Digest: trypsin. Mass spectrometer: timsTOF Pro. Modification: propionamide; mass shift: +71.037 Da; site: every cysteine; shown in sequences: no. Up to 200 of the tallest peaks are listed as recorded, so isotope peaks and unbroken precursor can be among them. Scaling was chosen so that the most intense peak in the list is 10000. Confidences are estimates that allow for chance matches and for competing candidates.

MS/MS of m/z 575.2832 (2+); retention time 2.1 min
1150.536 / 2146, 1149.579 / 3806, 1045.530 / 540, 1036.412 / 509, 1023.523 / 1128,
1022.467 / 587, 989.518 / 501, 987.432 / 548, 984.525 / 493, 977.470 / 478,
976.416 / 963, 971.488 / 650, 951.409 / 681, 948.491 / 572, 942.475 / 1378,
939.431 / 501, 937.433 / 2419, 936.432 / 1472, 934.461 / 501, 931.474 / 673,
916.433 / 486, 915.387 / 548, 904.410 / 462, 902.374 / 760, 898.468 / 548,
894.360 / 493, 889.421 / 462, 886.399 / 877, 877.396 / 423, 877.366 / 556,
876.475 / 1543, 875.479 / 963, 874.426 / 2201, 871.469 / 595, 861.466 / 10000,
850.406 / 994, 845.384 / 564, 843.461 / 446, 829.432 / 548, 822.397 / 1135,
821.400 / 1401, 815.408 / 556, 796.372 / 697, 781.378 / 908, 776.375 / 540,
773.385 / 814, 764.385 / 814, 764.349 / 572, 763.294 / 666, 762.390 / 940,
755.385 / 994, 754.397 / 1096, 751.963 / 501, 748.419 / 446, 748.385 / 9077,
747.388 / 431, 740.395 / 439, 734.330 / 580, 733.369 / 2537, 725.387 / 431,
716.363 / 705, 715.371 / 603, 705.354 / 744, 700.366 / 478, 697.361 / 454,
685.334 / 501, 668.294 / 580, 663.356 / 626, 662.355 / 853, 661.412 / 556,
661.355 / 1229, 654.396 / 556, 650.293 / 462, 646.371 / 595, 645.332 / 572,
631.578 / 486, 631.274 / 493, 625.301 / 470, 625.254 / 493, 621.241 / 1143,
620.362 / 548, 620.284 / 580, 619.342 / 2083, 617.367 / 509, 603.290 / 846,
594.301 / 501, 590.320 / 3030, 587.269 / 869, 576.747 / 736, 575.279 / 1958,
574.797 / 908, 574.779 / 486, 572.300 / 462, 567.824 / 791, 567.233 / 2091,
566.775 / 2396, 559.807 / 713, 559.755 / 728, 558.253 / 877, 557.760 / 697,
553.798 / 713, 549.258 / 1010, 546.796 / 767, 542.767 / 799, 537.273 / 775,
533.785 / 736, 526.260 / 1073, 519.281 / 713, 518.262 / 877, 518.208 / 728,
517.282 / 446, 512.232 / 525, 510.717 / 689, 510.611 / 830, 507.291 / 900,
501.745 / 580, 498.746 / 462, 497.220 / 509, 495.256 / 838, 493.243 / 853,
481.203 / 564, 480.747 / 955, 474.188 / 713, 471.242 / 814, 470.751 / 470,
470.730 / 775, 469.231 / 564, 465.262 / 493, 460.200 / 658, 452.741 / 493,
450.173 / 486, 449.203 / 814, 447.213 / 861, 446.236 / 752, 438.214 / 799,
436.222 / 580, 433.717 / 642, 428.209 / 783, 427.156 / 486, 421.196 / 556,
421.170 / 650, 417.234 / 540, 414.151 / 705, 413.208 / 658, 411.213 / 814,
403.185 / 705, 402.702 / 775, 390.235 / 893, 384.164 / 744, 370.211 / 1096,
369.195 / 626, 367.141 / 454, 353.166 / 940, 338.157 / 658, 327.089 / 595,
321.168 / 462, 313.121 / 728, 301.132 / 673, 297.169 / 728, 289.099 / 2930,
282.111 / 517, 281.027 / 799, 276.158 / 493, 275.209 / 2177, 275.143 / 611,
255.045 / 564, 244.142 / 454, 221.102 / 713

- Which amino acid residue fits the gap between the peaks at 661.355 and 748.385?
  gap=87.030; residue=serine (S); residue mass=87.032

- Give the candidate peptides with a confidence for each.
  NCLSAAEDKK
Assignment confidence: confident

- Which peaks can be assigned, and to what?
  275.209 = y2; 289.099 = b2; 384.164 = b3-H2O; 390.235 = y3; 518.262 = y9++; 519.281 = y4; 566.775 = precursor-NH3++; 572.300 = y5-H2O; 590.320 = y5; 661.355 = y6; 662.355 = y6 isotope; 663.356 = y6 2nd isotope; 748.385 = y7; 843.461 = y8-H2O; 861.466 = y8

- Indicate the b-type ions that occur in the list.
  b2.